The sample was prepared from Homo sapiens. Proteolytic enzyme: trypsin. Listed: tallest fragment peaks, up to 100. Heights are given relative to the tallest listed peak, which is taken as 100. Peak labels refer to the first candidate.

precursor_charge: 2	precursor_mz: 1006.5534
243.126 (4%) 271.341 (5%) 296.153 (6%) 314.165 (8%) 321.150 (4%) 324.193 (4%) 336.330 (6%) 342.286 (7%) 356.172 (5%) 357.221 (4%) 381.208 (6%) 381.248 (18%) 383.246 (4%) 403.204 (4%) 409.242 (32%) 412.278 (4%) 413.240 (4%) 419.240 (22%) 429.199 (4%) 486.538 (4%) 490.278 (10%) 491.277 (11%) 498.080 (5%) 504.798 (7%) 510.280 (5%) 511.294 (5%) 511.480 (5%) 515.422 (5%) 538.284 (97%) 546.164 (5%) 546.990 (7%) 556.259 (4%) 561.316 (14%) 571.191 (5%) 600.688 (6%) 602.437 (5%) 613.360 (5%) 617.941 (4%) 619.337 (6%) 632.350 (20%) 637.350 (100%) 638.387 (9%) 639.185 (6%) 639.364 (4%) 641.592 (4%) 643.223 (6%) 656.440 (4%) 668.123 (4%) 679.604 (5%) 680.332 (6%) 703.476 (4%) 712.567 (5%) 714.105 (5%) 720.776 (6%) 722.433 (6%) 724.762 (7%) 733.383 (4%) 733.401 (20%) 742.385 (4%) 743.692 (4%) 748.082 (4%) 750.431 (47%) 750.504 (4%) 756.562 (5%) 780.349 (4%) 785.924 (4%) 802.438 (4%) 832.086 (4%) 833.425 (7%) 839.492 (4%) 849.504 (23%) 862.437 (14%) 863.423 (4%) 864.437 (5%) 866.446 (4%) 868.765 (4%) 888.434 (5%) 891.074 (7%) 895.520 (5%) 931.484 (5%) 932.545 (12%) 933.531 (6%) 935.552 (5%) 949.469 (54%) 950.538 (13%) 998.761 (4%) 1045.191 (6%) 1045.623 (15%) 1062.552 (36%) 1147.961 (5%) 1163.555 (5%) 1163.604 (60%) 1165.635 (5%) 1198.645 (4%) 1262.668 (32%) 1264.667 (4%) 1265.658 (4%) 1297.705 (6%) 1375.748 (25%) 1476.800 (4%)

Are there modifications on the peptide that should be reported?
Yes, as follows: cyclisation to pyroglutamate on the N-terminus.

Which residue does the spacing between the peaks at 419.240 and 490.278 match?
The residue mass of alanine (A) is 71.037, which matches the gap of 71.038.

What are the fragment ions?
419.240 y3
490.278 y4
561.316 y5
632.350 y6
733.401 y7
862.437 y8
949.469 y9
1062.552 y10
1163.604 y11
1262.668 y12
1375.748 y13
802.438 y15^2
296.153 b3
409.242 b4
538.284 b5
637.350 b6
750.431 b7
849.504 b8
950.538 b9
619.337 b6-18
932.545 b9-18
933.531 b9-17
1045.623 b10-18
381.248 a4

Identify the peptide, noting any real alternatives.
[-17.0265]-QLALEVIVTLSETAAAMLR
Reliability: near certain, 99%

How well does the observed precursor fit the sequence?
Referenced to the computed m/z of 1006.5585, the error is -5.0 ppm.

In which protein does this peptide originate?
Importin-5 (IPO5, O00410), residues 277 to 295.